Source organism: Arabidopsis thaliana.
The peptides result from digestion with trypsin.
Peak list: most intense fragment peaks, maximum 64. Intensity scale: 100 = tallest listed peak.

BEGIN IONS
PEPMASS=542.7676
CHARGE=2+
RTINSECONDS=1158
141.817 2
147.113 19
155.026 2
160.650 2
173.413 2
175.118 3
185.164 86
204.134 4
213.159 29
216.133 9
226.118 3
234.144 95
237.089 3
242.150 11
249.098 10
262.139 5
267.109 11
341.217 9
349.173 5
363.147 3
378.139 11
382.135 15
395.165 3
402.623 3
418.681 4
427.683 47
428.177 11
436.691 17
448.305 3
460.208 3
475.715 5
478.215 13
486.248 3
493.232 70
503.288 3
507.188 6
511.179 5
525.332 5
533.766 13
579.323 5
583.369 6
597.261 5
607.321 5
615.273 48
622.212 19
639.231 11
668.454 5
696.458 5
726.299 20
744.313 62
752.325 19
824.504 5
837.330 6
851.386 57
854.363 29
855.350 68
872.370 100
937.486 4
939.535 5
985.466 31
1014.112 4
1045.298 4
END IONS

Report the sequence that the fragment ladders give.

The precursor, m/z 542.7676 with charge state 2+, has neutral mass 1083.521 Da.

The y ions, taken from the C-terminus, build up from water plus a proton (19.018):
y1 147.113: +128.095 = K
y2 234.144: +87.031 = S
y3 349.173: +115.029 = D
y4 478.215: +129.042 = E
y5 615.273: +137.058 = H
y6 744.313: +129.040 = E
y7 872.370: +128.057 = Q
y8 985.466: +113.096 = L/I
How far from the last y ion to MH+? 99.06 = V

b-ion series, N-terminus onward, starting at 1.007 (a proton):
b2 213.159: +212.152 = a gap (could be L/I + V, in either order)
b3 341.217: +128.058 = Q
b5 607.321: +266.104 = a gap (could be E + H, in either order)
b7 851.386: +244.065 = a gap (could be D + E, in either order)
MH+ less water exceeds the last b ion by 215.13, corresponding to a gap (could be K + S, in either order)

This spectrum was matched to VLQEHEDSK, which has a computed mass of 1083.520 Da. These steps cannot tell L from I.

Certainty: 99%
Fragment matches:
147.113  y1
234.144  y2
349.173  y3
478.215  y4
615.273  y5
744.313  y6
872.370  y7
436.691  y7 2+
985.466  y8
493.232  y8 2+
213.159  b2
341.217  b3
607.321  b5
851.386  b7
216.133  y2-H2O
460.208  y4-H2O
597.261  y5-H2O
726.299  y6-H2O
854.363  y7-H2O
855.350  y7-NH3
427.683  y7-H2O 2+
428.177  y7-NH3 2+
185.164  a2
579.323  a5
533.766  parent-H2O 2+
242.150  internal LQ
249.098  internal EH-H2O
267.109  internal EH
382.135  internal HED
395.165  internal QEH
511.179  internal EHED